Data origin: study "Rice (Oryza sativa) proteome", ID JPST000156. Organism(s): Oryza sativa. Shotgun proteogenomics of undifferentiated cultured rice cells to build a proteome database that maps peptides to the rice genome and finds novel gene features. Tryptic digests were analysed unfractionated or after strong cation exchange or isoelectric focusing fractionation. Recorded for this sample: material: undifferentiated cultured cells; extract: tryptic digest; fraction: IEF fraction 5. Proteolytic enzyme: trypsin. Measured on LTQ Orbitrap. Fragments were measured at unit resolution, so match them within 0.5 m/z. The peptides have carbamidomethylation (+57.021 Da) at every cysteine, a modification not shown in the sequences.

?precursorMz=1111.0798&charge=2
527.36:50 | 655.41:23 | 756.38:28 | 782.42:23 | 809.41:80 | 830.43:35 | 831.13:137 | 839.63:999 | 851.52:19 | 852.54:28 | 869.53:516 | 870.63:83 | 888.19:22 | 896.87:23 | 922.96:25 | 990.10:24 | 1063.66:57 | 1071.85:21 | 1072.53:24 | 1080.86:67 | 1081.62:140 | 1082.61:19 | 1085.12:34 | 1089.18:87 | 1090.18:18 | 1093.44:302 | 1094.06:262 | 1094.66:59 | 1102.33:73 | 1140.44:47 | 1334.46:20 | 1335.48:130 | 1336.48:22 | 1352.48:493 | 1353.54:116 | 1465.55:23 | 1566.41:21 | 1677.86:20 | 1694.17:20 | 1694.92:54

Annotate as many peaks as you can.
y5 527.36, y6 +K 655.41, y7 +T 756.38, y8 +L 869.53, y10 +PD 1081.62, y13++ +YYR 782.42, y14++ +N 839.63, y17++ +VSD 990.10, b9 1140.44, b11 +PD 1352.48, b12 +L 1465.55, b14 +TK 1694.92, y8-H2O 851.52, y8-NH3 852.54, y10-H2O 1063.66, y14-H2O++ 830.43, b11-H2O 1334.46, b11-NH3 1335.48, y8 isotope 870.63, y10 isotope 1082.61, b11-NH3 isotope 1336.48, b11 isotope 1353.54

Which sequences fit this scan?
NQVSDNYYRPDLTKPALAR (confidence 0.99)

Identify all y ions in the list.
y5, y6, y7, y8, y10, y13, y14 and y17.